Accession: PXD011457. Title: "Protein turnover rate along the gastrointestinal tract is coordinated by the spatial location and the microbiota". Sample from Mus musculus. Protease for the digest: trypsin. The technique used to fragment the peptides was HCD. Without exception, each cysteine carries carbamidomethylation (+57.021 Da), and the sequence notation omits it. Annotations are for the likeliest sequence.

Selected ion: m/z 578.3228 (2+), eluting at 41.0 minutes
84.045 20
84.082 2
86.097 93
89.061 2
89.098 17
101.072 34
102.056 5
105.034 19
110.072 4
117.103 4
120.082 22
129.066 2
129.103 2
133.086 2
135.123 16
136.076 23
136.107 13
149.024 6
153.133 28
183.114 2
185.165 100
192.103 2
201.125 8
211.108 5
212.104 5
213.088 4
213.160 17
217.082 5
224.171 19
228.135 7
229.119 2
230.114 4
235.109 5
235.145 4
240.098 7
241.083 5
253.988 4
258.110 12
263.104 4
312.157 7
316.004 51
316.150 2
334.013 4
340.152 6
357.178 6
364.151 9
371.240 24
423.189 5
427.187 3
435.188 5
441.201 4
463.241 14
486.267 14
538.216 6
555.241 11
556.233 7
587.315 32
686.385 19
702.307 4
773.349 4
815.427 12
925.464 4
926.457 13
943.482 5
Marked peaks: 153.13: y1; 224.17: y2; 371.24: y3; 486.27: y4; 587.32: y5; 686.39: y6; 815.43: y7; 943.48: y8; 213.16: b2; 135.12: y1-H2O; 136.11: y1-NH3; 926.46: y8-NH3; 463.24: y8-H2O^2+; 185.17: a2; 183.11: internal-VT-H2O; 201.13: internal-VT; 211.11: internal-EV-H2O; 217.08: internal-TD; 228.14: internal-VQ; 229.12: internal-EV; 230.11: internal-QE-CO; 235.11: internal-DF-CO; 240.10: internal-QE-H2O; 258.11: internal-QE; 263.10: internal-DF; 316.15: internal-VTD; 357.18: internal-VQE; 364.15: internal-TDF; 435.19: internal-TDFA; 84.05: immonium E-H2O; 86.10: immonium L/I; 101.07: immonium Q; 102.06: immonium E; 120.08: immonium F
Sequences that fit: {"LVQEVTDFAK[+6.0201]": "firm"}
PTMs: a heavy SILAC label on K10
Monoisotopic mass: 1154.6279 Da
Precursor error: +2.7 ppm
Share of listed intensity explained: 72%
Source protein: Albumin (Alb, P07724)
Location: 66-75
Taxon: Mus musculus